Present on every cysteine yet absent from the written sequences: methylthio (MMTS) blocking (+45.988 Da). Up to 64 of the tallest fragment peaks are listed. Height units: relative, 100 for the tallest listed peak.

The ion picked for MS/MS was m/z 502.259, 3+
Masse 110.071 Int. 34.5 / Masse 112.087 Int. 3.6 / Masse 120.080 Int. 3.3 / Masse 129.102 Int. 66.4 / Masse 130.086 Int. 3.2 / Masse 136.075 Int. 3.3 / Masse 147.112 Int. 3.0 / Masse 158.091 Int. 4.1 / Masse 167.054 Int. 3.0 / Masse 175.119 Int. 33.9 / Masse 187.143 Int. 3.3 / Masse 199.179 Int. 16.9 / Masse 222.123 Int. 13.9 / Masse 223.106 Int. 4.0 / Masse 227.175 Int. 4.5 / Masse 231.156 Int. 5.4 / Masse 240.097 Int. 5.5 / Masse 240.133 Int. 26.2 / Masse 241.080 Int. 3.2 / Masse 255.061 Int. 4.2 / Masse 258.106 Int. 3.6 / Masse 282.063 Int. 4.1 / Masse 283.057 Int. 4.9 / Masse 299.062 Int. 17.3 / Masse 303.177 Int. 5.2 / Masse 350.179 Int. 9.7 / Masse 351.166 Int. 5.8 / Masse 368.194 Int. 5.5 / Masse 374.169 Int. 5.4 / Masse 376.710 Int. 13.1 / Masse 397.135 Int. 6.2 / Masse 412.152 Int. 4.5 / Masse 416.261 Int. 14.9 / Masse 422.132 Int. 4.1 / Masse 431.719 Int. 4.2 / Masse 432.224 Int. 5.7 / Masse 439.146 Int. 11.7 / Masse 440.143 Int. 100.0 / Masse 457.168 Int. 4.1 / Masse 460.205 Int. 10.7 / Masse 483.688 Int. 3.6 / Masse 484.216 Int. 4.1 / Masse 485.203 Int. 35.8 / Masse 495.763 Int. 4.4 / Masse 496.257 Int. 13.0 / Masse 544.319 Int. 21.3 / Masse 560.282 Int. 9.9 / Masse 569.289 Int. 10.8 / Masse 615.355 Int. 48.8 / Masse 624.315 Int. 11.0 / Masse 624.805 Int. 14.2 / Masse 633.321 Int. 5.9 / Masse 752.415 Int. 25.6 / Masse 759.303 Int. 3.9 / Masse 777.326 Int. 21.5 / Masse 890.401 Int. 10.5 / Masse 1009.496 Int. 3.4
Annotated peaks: 175.119 = y1 +R | 303.177 = y2 +Q | 416.261 = y3 +L | 544.319 = y4 +Q | 615.355 = y5 +A | 752.415 = y6 +H | 376.710 = y6++ | 569.289 = y9++ +EQQ | 633.321 = y10++ +Q | 240.133 = b2 +(-17.03)-QK | 368.194 = b3 +Q | 890.401 = b7 | 158.091 = y1-NH3 | 432.224 = y7-NH3++ | 560.282 = y9-H2O++ | 624.315 = y10-H2O++ | 624.805 = y10-NH3++ | 222.123 = b2-H2O | 223.106 = b2-NH3 | 350.179 = b3-H2O | 351.166 = b3-NH3 | 496.257 = prec-H2O+++ | 240.097 = internal QE-H2O | 258.106 = internal QE | 110.071 = immonium H | 112.087 = immonium R-NH3
Possible identities: {"(-17.03)-QKQEQQHAQLQR": "very strong, 99%"}
Calculated mass: 1503.7542 Da; Share of listed intensity explained: 49%; Bonds covered: 8 of 11; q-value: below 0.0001; Observed mass: 1503.755 Da

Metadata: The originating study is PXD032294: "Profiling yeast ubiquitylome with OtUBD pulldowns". Biological source: Saccharomyces cerevisiae. Sample conditions: material: whole cell lysate, affinity pulldown eluate; medium: YPD; time: mid-exponential phase. Protease: trypsin. Instrument of acquisition: Q Exactive.